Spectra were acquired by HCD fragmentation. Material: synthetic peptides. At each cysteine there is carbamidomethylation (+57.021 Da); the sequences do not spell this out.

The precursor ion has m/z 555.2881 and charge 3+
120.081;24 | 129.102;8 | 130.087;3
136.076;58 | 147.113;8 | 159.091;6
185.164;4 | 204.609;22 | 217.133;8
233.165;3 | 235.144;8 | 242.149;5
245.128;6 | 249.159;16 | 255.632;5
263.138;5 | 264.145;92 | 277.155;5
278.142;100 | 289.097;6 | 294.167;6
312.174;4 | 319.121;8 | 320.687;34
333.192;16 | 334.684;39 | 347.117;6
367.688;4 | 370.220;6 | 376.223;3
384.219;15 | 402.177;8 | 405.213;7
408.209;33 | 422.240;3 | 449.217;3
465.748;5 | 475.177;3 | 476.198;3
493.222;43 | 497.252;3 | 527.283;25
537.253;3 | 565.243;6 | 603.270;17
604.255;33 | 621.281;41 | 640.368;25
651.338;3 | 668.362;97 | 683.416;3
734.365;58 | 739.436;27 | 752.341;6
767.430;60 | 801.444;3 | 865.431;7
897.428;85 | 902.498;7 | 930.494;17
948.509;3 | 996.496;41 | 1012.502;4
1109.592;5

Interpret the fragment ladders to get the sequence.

The precursor ion (m/z 555.2881, charge 3+) has a neutral mass of 1662.842 Da.

y ladder, read from the C-terminal end, beginning with water plus a proton (19.018):
y1 147.113: +128.095 = K
y2 333.192: +186.079 = W
y3 493.222: +160.030 = C(+57.02)
y4 621.281: +128.059 = Q
y5 734.365: +113.084 = L/I
y6 897.428: +163.063 = Y
y7 996.496: +99.068 = V
Whole peptide (MH+) minus the last y ion: 667.35 = an unassigned stretch

With a proton (1.007) as the starting point, the b ladder from the N-terminus reads:
b2 294.167: +293.160 = a gap consistent with H + R
b3 408.209: +114.042 = N
b5 668.362: +260.153 = a gap consistent with F + L/I
b6 767.430: +99.068 = V
b7 930.494: +163.064 = Y

These steps get as far as <293.160>N<260.153>VYLQCWK, leaving the gaps open. Mass does not tell L from I, so L stands for either.

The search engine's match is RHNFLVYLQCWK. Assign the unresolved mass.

- RH: calculated 293.160, observed 293.160
- FL: calculated 260.152, observed 260.153
Its calculated mass is 1662.845 Da, and the precursor gives 1662.842.

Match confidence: confident
Assignments: 120.081 imm. F, 129.102 y1-H2O, 130.087 y1-NH3, 136.076 imm. Y, 147.113 y1, 159.091 imm. W, 204.609 b3++, 235.144 internal VY-CO, 242.149 internal LQ, 249.159 internal YL-CO, 263.138 internal VY, 277.155 internal YL, 278.142 b4++, 289.097 internal QC, 294.167 b2, 319.121 internal CW-CO, 333.192 y2, 334.684 b5++, 347.117 internal CW, 367.688 y5++, 376.223 internal LVY, 384.219 b6++, 402.177 internal LQC, 405.213 internal YLQ, 408.209 b3, 449.217 y6++, 465.748 b7++, 475.177 internal QCW, 476.198 y3-NH3, 493.222 y3, 565.243 internal YLQC, 603.270 y4-H2O, 604.255 y4-NH3, 621.281 y4, 640.368 a5, 651.338 b5-NH3, 668.362 b5, 734.365 y5, 739.436 a6, 767.430 b6, 897.428 y6, 902.498 a7, 930.494 b7, 996.496 y7